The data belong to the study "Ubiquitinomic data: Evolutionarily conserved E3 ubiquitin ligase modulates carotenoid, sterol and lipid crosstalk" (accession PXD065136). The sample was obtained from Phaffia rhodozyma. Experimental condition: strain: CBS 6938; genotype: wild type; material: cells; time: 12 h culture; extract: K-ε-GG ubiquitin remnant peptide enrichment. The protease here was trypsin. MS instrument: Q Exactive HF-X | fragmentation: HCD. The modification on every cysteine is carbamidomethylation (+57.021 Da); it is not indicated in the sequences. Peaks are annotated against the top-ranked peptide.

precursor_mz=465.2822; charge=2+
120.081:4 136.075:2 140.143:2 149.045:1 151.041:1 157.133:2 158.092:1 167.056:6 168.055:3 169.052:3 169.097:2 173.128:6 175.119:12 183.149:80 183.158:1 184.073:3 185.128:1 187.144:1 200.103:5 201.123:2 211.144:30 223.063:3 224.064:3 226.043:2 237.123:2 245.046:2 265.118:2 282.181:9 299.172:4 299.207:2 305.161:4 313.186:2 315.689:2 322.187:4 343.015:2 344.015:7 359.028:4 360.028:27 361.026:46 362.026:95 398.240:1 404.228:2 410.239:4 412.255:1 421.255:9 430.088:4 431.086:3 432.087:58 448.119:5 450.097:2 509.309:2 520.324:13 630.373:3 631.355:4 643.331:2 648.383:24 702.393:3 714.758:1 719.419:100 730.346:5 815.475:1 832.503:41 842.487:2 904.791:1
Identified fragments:
175.119: y1 +R
322.187: y2 +F
421.255: y3 +V
520.324: y4 +V
648.383: y5 +Q
719.419: y6 +A
832.503: y7 +L
211.144: b2 +PL
282.181: b3 +A
410.239: b4 +Q
509.309: b5 +V
158.092: y1-NH3
305.161: y2-NH3
404.228: y3-NH3
631.355: y5-NH3
702.393: y6-NH3
815.475: y7-NH3
183.149: a2
157.133: internal LA-CO
185.128: internal LA
200.103: internal AQ
299.172: internal AQV
313.186: internal LAQ
398.240: internal AQVV
412.255: internal LAQV
120.081: Imm-F
Ranking:
  PLAQVVFR - 99%
Error: +0.4 ppm
Backbone bonds with an ion: 7 of 7
Taxon: Phaffia rhodozyma
Neutral mass: 928.550 Da
Specificity: one end was not made by the enzyme